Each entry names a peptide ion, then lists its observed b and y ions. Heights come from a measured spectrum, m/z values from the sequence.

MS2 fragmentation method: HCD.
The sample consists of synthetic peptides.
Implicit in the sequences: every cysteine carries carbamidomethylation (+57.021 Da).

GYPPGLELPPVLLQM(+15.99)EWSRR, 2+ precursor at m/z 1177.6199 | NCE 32
175.1190 | 80 y1+; 221.0921 | 6 b2+; 318.1448 | 7 b3+; 604.3314 | 39 y4+; 714.3457 | 13 b7+; 764.4086 | 53 y12++; 820.9507 | 55 y13++; 827.4298 | 63 b8+; 885.4720 | 10 y14++; 924.4825 | 9 b9+
1067.5775 | 100 y18++

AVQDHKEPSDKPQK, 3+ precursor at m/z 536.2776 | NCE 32
147.1128 | 19 y1+; 171.1128 | 77 b2+; 372.2242 | 60 y3+; 400.2191 | 97 y7++; 404.7010 | 25 b7++; 453.2274 | 15 b8++; 500.3191 | 43 y4+; 597.3173 | 97 y10++; 654.8307 | 57 y11++; 679.3522 | 24 b6+
702.3781 | 20 y6+; 718.8600 | 86 y12++; 768.3943 | 16 y13++; 799.4308 | 100 y7+; 808.3948 | 44 b7+; 928.4734 | 17 y8+

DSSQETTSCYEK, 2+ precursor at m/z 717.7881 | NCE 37
147.1128 | 34 y1+; 203.0663 | 58 b2+; 276.1554 | 33 y2+; 290.0983 | 5 b3+; 394.1682 | 1 y6++; 418.1569 | 4 b4+; 439.2187 | 62 y3+; 547.1995 | 7 b5+; 599.2494 | 62 y4+; 686.2814 | 84 y5+
787.3291 | 73 y6+; 888.3768 | 100 y7+; 1017.4194 | 71 y8+; 1145.4779 | 6 y9+; 1232.5100 | 6 y10+

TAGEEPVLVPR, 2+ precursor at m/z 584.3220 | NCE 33
173.0921 | 31 b2+; 175.1190 | 14 y1+; 230.1135 | 16 b3+; 272.1717 | 27 y2+; 340.7263 | 16 y6++; 359.1561 | 12 b4+; 371.2401 | 12 y3+; 484.3242 | 13 y4+; 488.1987 | 5 b5+; 498.2797 | 2 y9++
583.3926 | 6 y5+; 680.4454 | 100 y6+; 684.3199 | 2 b7+; 797.4039 | 2 b8+; 809.4880 | 23 y7+; 938.5306 | 5 y8+; 995.5520 | 40 y9+; 1066.5891 | 4 y10+

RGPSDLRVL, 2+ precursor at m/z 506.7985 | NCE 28
132.1019 | 2 y1+; 214.1299 | 1 b2+; 231.1703 | 2 y2+; 313.6665 | 1 b6++; 387.2714 | 4 y3+; 391.7170 | 15 b7++; 398.2146 | 1 b4+; 400.2372 | 1 y7++; 428.7480 | 1 y8++; 441.2512 | 9 b8++
500.3555 | 94 y4+; 513.2416 | 100 b5+; 615.3824 | 1 y5+; 702.4145 | 1 y6+; 799.4672 | 2 y7+; 856.4887 | 7 y8+

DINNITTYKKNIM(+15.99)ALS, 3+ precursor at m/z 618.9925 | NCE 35
106.0499 | 55 y1+; 219.1339 | 26 y2+; 229.1183 | 100 b2+; 290.1711 | 2 y3+; 343.1612 | 23 b3+; 437.2065 | 8 y4+; 457.2041 | 25 b4+; 542.2970 | 8 y9++; 570.2882 | 13 b5+; 592.8208 | 4 y10++
643.3447 | 18 y11++; 653.3435 | 6 b11++; 671.3359 | 5 b6+; 699.8867 | 15 y12++; 709.8856 | 3 b12++; 756.9081 | 15 y13++; 792.4284 | 11 y7+; 813.9296 | 58 y14++; 875.4638 | 4 b15++; 920.5234 | 9 y8+
1083.5867 | 8 y9+; 1184.6344 | 8 y10+; 1191.6368 | 3 b10+; 1285.6820 | 10 y11+

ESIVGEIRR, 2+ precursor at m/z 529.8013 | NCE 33
175.1190 | 100 y1+; 217.0819 | 31 b2+; 315.6877 | 11 y5++; 330.1660 | 30 b3+; 365.2219 | 19 y6++; 421.7640 | 31 y7++; 444.3041 | 18 y3+; 465.2800 | 92 y8++; 573.3467 | 8 y4+; 630.3682 | 54 y5+
729.4366 | 45 y6+; 884.4836 | 39 b8+

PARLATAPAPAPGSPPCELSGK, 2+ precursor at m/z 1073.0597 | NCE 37
147.1128 | 11 y1+; 169.0972 | 10 b2+; 204.1343 | 24 y2+; 291.1663 | 36 y3+; 325.1983 | 13 b3+; 404.2504 | 18 y4+; 610.3671 | 13 b6+; 681.4042 | 22 b7+; 693.3236 | 9 y6+; 790.3763 | 24 y7+
849.4941 | 48 b9+; 887.4291 | 100 y8+; 1017.5840 | 65 b11+; 1128.5354 | 33 y11+; 1171.6582 | 18 b13+; 1258.6902 | 54 b14+; 1741.8690 | 14 b18+

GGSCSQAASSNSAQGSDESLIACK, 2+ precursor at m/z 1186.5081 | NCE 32
147.1128 | 18 y1+; 307.1435 | 57 y2+; 362.1129 | 9 b4+; 378.1806 | 100 y3+; 449.1449 | 7 b5+; 491.2646 | 47 y4+; 577.2035 | 7 b6+; 604.3487 | 18 y5+; 648.2406 | 17 b7+; 691.3807 | 22 y6+
719.2777 | 14 b8+; 806.3098 | 11 b9+; 820.4233 | 20 y7+; 935.4503 | 18 y8+; 1022.4823 | 12 y9+; 1079.5038 | 61 y10+; 1207.5624 | 23 y11+; 1278.5995 | 19 y12+; 1365.6315 | 26 y13+; 1479.6744 | 12 y14+
1566.7064 | 24 y15+; 1653.7384 | 26 y16+; 1724.7755 | 17 y17+; 1795.8126 | 10 y18+

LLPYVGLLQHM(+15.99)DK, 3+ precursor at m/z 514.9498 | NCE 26
147.1128 | 1 y1+; 227.1754 | 16 b2+; 273.6207 | 1 y4++; 394.1920 | 1 y6++; 409.1751 | 2 y3+; 479.2448 | 5 y8++; 528.7789 | 15 y9++; 546.2341 | 6 y4+; 610.3106 | 11 y10++; 643.3813 | 3 b6+
658.8370 | 100 y11++; 674.2927 | 4 y5+; 715.3790 | 2 y12++; 787.3767 | 5 y6+; 900.4608 | 1 y7+; 957.4822 | 10 y8+; 1056.5507 | 6 y9+; 1219.6140 | 1 y10+

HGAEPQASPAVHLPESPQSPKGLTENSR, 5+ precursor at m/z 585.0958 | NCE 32
175.1190 | 2 y1+; 195.0876 | 8 b2+; 198.0873 | 1 b4++; 246.6137 | 5 b5++; 262.1510 | 1 y2+; 266.1248 | 9 b3+; 310.6430 | 21 b6++; 346.1616 | 11 b7++; 376.1939 | 5 y3+; 389.6776 | 3 b8++
395.1674 | 73 b4+; 438.2039 | 1 b9++; 438.5651 | 3 y12+++; 452.7460 | 3 y8++; 492.2201 | 6 b5+; 501.2724 | 8 y9++; 505.2365 | 2 y4+; 536.9304 | 1 b16+++; 542.9409 | 8 y15+++; 544.7884 | 5 y10++
569.2812 | 1 b17+++; 591.7861 | 1 b12++; 606.2842 | 5 y5+; 608.8177 | 1 y11++; 620.2787 | 26 b6+; 626.3219 | 9 y17+++; 648.3282 | 2 b13++; 657.3441 | 21 y12++; 659.3447 | 5 y18+++; 683.0237 | 3 y19+++
691.3158 | 11 b7+; 700.8600 | 22 y13++; 715.3747 | 37 y20+++; 719.3682 | 3 y6+; 744.3854 | 12 y21+++; 765.3813 | 7 y14++; 768.0644 | 8 y22+++; 776.3897 | 14 y7+; 778.3478 | 3 b8+; 804.8919 | 7 b16++
806.4118 | 2 b24+++; 810.7505 | 1 y23+++; 813.9077 | 100 y15++; 870.4498 | 23 y16++; 904.4847 | 3 y8+; 938.9792 | 14 y17++; 988.5134 | 2 y18++; 1001.5374 | 14 y9+; 1009.4899 | 1 b20++; 1024.0320 | 1 y19++
1045.5061 | 1 b11+; 1072.5583 | 1 y20++; 1088.5695 | 6 y10+; 1216.6281 | 1 y11+; 1313.6808 | 4 y12+; 1400.7129 | 1 y13+; 1626.8082 | 3 y15+

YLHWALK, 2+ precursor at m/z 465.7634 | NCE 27
147.1128 | 28 y1+; 260.1969 | 9 y2+; 277.1547 | 16 b2+; 327.6897 | 77 y5++; 331.2340 | 12 y3+; 336.1686 | 1 b5++; 384.2318 | 26 y6++; 414.2136 | 25 b3+; 517.3133 | 37 y4+; 600.2929 | 5 b4+
654.3722 | 100 y5+; 671.3300 | 22 b5+; 767.4563 | 19 y6+; 784.4141 | 14 b6+

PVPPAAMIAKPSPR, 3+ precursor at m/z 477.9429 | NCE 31
175.1190 | 4 y1+; 197.1284 | 13 b2+; 228.6319 | 5 y4++; 272.1717 | 1 y2+; 292.6794 | 1 y5++; 294.1812 | 1 b3+; 359.2037 | 1 y3+; 384.7400 | 1 y7++; 450.2602 | 1 y8++; 456.2565 | 26 y4+
485.7787 | 2 y9++; 521.2973 | 5 y10++; 569.8237 | 42 y11++; 584.3515 | 4 y5+; 618.3501 | 100 y12++; 655.3886 | 8 y6+; 664.3487 | 1 b7+; 667.8843 | 1 y13++; 768.4727 | 4 y7+; 899.5131 | 3 y8+
970.5502 | 2 y9+; 1041.5874 | 2 y10+; 1138.6401 | 3 y11+